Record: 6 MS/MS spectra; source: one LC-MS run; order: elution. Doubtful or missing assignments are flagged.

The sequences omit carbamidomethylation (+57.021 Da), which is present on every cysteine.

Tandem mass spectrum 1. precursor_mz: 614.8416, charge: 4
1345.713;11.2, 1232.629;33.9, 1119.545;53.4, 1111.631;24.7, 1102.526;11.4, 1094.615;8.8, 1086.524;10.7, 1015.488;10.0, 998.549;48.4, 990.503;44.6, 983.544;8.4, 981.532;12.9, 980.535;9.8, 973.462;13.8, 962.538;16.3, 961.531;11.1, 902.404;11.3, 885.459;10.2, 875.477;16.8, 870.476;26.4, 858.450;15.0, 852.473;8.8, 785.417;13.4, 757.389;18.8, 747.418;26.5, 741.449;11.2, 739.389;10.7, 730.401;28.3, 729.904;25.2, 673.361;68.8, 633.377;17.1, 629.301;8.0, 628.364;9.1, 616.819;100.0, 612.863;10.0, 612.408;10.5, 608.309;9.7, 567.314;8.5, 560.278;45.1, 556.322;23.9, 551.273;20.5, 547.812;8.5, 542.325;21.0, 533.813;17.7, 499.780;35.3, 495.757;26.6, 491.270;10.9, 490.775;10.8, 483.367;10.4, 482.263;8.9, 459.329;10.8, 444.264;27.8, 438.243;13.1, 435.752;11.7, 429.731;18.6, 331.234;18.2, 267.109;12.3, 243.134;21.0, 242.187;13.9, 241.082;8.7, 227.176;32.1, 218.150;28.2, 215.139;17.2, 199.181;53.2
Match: LKKLEEEQIILEDQNCK(me)LAK [0.99]
Intensity explained: 78%
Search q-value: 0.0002
Source protein: Myosin-9 (MYH9, P35579)
Taxon: Homo sapiens
Residues the ladder does not order: L1-K2, K3-L4, C16-K17, A19-K20
Interpreted peaks:
* 218.150 = y2
* 331.234 = y3
* 633.377 = y5
* 747.418 = y6
* 875.477 = y7
* 438.243 = y7^2
* 990.503 = y8
* 495.757 = y8^2
* 1119.545 = y9
* 560.278 = y9^2
* 1232.629 = y10
* 616.819 = y10^2
* 1345.713 = y11
* 673.361 = y11^2
* 729.904 = y12^2
* 858.450 = y14^2
* 242.187 = b2
* 483.367 = b4
* 612.408 = b5
* 741.449 = b6
* 435.752 = b7^2
* 998.549 = b8
* 499.780 = b8^2
* 1111.631 = b9
* 556.322 = b9^2
* 612.863 = b10^2
* 429.731 = y7-NH3^2
* 1102.526 = y9-NH3
* 551.273 = y9-H2O^2
* 608.309 = y10-NH3^2
* 785.417 = y13-NH3^2
* 980.535 = b8-H2O
* 981.532 = b8-NH3
* 490.775 = b8-H2O^2
* 491.270 = b8-NH3^2
* 1094.615 = b9-NH3
* 547.812 = b9-NH3^2
* 199.181 = int. II-CO
* 215.139 = int. LE-CO
* 227.176 = int. II
* 243.134 = int. LE
* 730.401 = y12^2 iso1

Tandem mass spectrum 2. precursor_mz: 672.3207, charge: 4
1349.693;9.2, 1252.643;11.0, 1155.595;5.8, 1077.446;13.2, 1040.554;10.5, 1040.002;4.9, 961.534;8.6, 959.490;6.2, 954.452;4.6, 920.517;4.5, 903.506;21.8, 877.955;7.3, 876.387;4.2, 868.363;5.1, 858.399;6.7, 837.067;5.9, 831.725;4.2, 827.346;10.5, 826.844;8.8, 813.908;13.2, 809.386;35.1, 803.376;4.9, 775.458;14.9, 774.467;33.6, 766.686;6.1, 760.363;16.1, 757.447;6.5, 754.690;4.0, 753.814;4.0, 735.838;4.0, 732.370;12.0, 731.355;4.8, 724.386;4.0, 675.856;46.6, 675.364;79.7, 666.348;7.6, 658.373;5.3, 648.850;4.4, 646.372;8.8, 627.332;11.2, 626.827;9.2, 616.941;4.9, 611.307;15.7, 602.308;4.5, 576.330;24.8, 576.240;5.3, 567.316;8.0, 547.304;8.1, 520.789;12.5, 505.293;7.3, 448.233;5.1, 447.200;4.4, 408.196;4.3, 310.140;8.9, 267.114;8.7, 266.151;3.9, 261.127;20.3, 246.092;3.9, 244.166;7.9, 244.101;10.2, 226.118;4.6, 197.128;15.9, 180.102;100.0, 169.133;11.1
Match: LM(ox)FSNCYKYNPPDHEVVAMARK [0.99]
Intensity explained: 42%
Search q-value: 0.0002
Residues the ladder does not order: N5-C6, M19-K22
Interpreted peaks:
* 505.293 = y4
* 576.330 = y5
* 774.467 = y7
* 903.506 = y8
* 520.789 = y9^2
* 1155.595 = y10
* 1252.643 = y11
* 626.827 = y11^2
* 1349.693 = y12
* 732.370 = y13^2
* 813.908 = y14^2
* 877.955 = y15^2
* 959.490 = y16^2
* 731.355 = y18^3
* 760.363 = y19^3
* 809.386 = y20^3
* 858.399 = y21^3
* 261.127 = b2
* 408.196 = b3
* 658.373 = y6-NH3
* 757.447 = y7-NH3
* 666.348 = y12-H2O^2
* 197.128 = b2-CH4SO
* 868.363 = b7-CH4SO
* 310.140 = int. PPD
* 447.200 = int. PPDH
* 576.240 = int. PPDHE
* 627.332 = y11^2 iso1

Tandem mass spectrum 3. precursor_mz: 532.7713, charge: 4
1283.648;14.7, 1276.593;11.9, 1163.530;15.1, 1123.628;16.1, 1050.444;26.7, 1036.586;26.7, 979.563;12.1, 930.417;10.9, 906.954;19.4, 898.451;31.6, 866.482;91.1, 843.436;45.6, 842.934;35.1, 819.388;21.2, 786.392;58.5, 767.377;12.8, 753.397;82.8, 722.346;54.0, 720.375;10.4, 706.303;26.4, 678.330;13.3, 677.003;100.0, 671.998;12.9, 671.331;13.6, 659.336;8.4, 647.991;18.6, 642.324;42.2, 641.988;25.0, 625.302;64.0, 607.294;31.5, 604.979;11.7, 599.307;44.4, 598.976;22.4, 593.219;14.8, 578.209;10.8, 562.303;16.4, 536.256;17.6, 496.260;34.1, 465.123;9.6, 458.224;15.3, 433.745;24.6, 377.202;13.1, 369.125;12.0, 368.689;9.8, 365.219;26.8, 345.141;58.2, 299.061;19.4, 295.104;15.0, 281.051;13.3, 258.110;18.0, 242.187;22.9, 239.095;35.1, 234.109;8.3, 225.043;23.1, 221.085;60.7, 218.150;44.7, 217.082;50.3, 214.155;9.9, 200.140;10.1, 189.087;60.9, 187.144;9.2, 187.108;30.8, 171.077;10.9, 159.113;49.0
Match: VSEQLKCCSGILKEMFAK [0.99]
Intensity explained: 69%
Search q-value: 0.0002
Source protein: Bromodomain-containing protein 4 (BRD4, O60885)
Taxon: Homo sapiens
Residues the ladder does not order: A17-K18
Interpreted peaks:
* 218.150 = y2
* 365.219 = y3
* 496.260 = y4
* 625.302 = y5
* 753.397 = y6
* 377.202 = y6^2
* 866.482 = y7
* 433.745 = y7^2
* 979.563 = y8
* 1036.586 = y9
* 1123.628 = y10
* 1283.648 = y11
* 642.324 = y11^2
* 722.346 = y12^2
* 786.392 = y13^2
* 842.934 = y14^2
* 604.979 = y15^3
* 647.991 = y16^3
* 677.003 = y17^3
* 187.108 = b2
* 200.140 = y2-H2O
* 607.294 = y5-H2O
* 368.689 = y6-NH3^2
* 898.451 = y15-NH3^2
* 159.113 = a2
* 189.087 = int. SE-CO
* 217.082 = int. SE
* 242.187 = int. LK
* 258.110 = int. EQ
* 345.141 = int. SEQ
* 458.224 = int. SEQL
* 465.123 = int. CCSG
* 536.256 = int. KEMF
* 843.436 = y14^2 iso1

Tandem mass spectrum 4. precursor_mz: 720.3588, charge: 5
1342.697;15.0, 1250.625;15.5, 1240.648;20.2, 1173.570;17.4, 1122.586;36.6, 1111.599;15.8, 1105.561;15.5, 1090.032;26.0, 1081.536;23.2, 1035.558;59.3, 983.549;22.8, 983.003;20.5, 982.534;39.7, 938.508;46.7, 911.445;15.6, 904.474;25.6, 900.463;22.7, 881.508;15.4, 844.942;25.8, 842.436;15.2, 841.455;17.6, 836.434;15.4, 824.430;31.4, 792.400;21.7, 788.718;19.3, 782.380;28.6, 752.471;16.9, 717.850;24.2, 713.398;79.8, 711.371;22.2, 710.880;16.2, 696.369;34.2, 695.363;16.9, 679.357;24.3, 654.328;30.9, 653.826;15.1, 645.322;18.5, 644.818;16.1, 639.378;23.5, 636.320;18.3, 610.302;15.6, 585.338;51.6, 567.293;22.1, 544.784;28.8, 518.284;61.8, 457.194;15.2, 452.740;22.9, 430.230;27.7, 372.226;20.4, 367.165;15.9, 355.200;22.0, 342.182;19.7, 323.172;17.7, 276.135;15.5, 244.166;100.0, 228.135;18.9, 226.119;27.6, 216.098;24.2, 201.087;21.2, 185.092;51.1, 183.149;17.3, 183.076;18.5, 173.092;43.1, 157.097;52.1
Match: EAPSPLMIHSPQMSQFQSLTHQSPPQQNVQPK [0.90]
Intensity explained: 63%
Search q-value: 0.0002
Source protein: Bromodomain-containing protein 4 (BRD4, O60885)
Taxon: Homo sapiens
Residues the ladder does not order: E1-A2, P3-Q12, M13-Q17, S18-Q22, N28-V29, P31-K32
Interpreted peaks:
* 244.166 = y2
* 372.226 = y3
* 585.338 = y5
* 713.398 = y6
* 841.455 = y7
* 938.508 = y8
* 1035.558 = y9
* 518.284 = y9^2
* 1122.586 = y10
* 844.942 = y15^2
* 201.087 = b2
* 644.818 = b12^2
* 355.200 = y3-NH3
* 696.369 = y6-NH3
* 824.430 = y7-NH3
* 1105.561 = y10-NH3
* 836.434 = y15-NH3^2
* 900.463 = y16-NH3^2
* 1081.536 = y19-NH3^2
* 183.076 = b2-H2O
* 367.165 = b4-H2O
* 173.092 = a2
* 157.097 = int. PS-CO
* 185.092 = int. PS
* 216.098 = int. SQ
* 226.119 = int. PQ
* 228.135 = int. VQ
* 276.135 = int. QF
* 323.172 = int. PPQ
* 430.230 = int. QSLT
* 567.293 = int. PQQNV
* 679.357 = int. PLMIHS
* 645.322 = b12^2 iso1

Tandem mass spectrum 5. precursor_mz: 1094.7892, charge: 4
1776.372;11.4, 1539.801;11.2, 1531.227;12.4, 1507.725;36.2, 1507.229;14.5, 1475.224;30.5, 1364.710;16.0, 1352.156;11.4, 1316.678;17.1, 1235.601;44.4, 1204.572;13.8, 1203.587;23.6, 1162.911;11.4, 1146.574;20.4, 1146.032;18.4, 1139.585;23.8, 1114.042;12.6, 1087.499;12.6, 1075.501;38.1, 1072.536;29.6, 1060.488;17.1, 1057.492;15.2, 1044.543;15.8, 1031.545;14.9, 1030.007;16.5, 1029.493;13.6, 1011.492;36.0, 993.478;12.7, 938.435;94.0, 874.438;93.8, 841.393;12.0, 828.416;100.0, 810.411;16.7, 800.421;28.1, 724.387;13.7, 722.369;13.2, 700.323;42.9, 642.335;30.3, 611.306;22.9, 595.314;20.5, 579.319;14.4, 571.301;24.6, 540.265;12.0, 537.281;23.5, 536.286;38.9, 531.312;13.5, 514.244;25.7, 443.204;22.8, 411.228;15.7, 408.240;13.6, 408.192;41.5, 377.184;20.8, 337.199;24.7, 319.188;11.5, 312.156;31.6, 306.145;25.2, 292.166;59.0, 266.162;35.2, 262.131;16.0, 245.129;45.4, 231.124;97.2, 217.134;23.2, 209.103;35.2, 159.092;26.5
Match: KHAAYAWPFYKPVDVEALGLHDYCDIIKHPMDM(ox)STIK [0.55]; else KHAAYAWPFYKPVDVEALGLHDYCDIIKHPM(ox)DMSTIK [0.35]
Source protein: Bromodomain-containing protein 4 (BRD4, O60885)
Taxon: Homo sapiens
Interpreted peaks, taking the likeliest candidate:
* 595.314 = y5
* 938.435 = y8
* 1075.501 = y9
* 1203.587 = y10
* 1316.678 = y11
* 1060.488 = y17^2
* 1507.229 = y26^2
* 266.162 = b2
* 337.199 = b3
* 408.240 = b4
* 571.301 = b5
* 642.335 = b6
* 828.416 = b7
* 1072.536 = b9
* 1235.601 = b10
* 531.312 = y5-CH4SO
* 874.438 = y8-CH4SO
* 1011.492 = y9-CH4SO
* 1057.492 = y9-H2O
* 1139.585 = y10-CH4SO
* 1475.224 = y26-CH4SO^2
* 319.188 = b3-H2O
* 810.411 = b7-H2O
* 722.369 = b12-NH3^2
* 800.421 = a7
* 1044.543 = a9
* 306.145 = int. AAY
* 312.156 = int. PVD
* 377.184 = int. AAYA
* 408.192 = int. PFY
* 411.228 = int. PVDV
* 443.204 = int. HAAY
* 536.286 = int. PFYK
* 540.265 = int. PVDVE
* 611.306 = int. PVDVEA
* 159.092 = imm. W
* 1507.725 = y26^2 iso1

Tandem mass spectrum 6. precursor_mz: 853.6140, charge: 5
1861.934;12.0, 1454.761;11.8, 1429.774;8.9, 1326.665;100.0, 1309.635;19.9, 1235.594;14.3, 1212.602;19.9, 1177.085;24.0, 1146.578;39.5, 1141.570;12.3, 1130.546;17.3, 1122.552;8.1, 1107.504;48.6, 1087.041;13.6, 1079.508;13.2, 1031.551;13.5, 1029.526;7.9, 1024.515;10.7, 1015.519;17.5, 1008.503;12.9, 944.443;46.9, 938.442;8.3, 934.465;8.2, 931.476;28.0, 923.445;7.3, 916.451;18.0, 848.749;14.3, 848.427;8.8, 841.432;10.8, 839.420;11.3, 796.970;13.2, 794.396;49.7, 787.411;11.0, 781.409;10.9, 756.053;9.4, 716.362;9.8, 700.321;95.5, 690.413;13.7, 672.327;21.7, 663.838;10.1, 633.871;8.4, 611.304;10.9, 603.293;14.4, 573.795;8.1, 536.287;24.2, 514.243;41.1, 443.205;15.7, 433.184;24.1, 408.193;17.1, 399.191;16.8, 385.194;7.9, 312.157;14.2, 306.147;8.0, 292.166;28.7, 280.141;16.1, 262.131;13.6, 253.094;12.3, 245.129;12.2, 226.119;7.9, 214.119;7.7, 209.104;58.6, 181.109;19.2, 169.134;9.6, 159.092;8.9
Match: HAAYAWPFYKPVDVEALGLHDYCDIIKHPM(ox)DM(ox)STIK [0.75]; else HAAYAWPFYKPVDVEALGLH(ox)DYCDIIKHPMDM(ox)STIK [0.05]; else HAAYAWPFYKPVDVEALGLH(ox)DYCDIIKHPM(ox)DMSTIK [0.05]
Source protein: Bromodomain-containing protein 4 (BRD4, O60885)
Taxon: Homo sapiens
Interpreted peaks, taking the likeliest candidate:
* 209.104 = b2
* 280.141 = b3
* 443.205 = b4
* 514.243 = b5
* 700.321 = b6
* 399.191 = b7^2
* 944.443 = b8
* 1107.504 = b9
* 1235.594 = b10
* 716.362 = b12^2
* 923.445 = b16^2
* 1008.503 = b18^2
* 756.053 = b20^3
* 794.396 = b21^3
* 848.749 = b22^3
* 262.131 = b3-H2O
* 181.109 = a2
* 672.327 = a6
* 916.451 = a8
* 1079.508 = a9
* 245.129 = int. PF
* 253.094 = int. HD
* 292.166 = int. YK
* 306.147 = int. AAY
* 312.157 = int. PVD
* 408.193 = int. PFY
* 536.287 = int. PFYK
* 611.304 = int. PVDVEA
* 159.092 = imm. W

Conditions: Source organism: Homo sapiens. Myc-BRD4 immunoprecipitated from transfected HEK293T, SDS-PAGE band excised, in-gel trypsin digestion; nanoLC C18 (50 cm) 180 min gradient on Orbitrap Fusion Lumos, DDA with alternating HCD/ETD. The sample: strain: HEK293T; material: Myc-BRD4 immunoprecipitate gel band; genotype: overexpression of Myc-BRD4. Digestion: trypsin. Data were collected with HCD fragmentation on Orbitrap Fusion Lumos.